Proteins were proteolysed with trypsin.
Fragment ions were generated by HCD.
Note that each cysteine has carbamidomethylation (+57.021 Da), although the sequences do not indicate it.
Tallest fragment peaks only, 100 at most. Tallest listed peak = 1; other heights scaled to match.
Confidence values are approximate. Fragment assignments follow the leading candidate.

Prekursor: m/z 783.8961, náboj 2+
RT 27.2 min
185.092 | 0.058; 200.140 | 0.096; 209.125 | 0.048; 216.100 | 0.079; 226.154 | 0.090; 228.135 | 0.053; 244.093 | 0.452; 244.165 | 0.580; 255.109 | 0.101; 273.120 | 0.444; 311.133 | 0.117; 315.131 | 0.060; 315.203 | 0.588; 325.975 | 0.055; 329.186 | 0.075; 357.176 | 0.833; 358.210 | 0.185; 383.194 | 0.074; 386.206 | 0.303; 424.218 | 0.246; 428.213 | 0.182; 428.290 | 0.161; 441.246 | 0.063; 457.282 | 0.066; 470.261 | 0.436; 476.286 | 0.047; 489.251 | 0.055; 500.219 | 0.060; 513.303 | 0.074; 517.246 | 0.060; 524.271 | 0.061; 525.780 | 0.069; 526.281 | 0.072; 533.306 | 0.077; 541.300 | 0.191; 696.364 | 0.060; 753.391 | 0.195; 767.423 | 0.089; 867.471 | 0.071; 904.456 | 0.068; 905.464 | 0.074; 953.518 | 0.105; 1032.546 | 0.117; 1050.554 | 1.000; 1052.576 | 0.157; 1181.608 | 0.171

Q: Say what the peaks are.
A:
y10: 1050.554
b3: 273.120
b4: 386.206
y7: 753.391
a4: 358.210
y11: 1181.608
y10-H2O: 1032.546
y9: 953.518
b3-H2O: 255.109
y5: 533.306
TNL internal: 329.186
y10²⁺ 13C: 526.281
y10²⁺: 525.780
b5: 517.246
y6: 696.364
b5-NH3: 500.219
a5: 489.251
y4: 476.286

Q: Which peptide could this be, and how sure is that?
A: GTNLMPSIGYGSNKK (90%)